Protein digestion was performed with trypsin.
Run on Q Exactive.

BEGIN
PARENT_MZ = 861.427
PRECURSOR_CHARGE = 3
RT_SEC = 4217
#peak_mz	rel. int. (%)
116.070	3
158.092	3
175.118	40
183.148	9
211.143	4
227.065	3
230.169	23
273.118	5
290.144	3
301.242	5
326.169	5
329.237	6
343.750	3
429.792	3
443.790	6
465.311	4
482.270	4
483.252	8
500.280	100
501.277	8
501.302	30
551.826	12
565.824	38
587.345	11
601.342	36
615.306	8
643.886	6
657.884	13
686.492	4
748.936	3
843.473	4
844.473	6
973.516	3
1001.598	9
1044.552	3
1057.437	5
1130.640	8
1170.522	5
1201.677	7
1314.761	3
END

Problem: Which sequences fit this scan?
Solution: (+229.16)-VK(+229.16)AEDEALLS(+79.97)EEDDPIDR
Est. probability: 99%
Other possibilities: none found

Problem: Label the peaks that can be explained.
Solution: 175.12 = y1 | 290.14 = y2 | 500.28 = y4 | 615.31 = y5 | 329.24 = b1 | 686.49 = b2 | 343.75 = b2^2 | 443.79 = b4^2 | 1001.60 = b5 | 501.30 = b5^2 | 1130.64 = b6 | 565.82 = b6^2 | 1201.68 = b7 | 601.34 = b7^2 | 1314.76 = b8 | 657.88 = b8^2 | 158.09 = y1-NH3 | 273.12 = y2-NH3 | 482.27 = y4-H2O | 483.25 = y4-NH3 | 1057.44 = y9-H3PO4 | 1170.52 = y10-H3PO4 | 748.94 = b10-H3PO4^2 | 301.24 = a1 | 183.15 = int. PI-CO | 211.14 = int. PI | 326.17 = int. DPI | 230.17 = intact tag

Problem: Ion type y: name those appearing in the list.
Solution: y1, y2, y4 and y5.

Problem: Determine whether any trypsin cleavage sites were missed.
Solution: 1 found, after K2.

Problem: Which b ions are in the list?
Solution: b1, b2, b4, b5, b6, b7 and b8.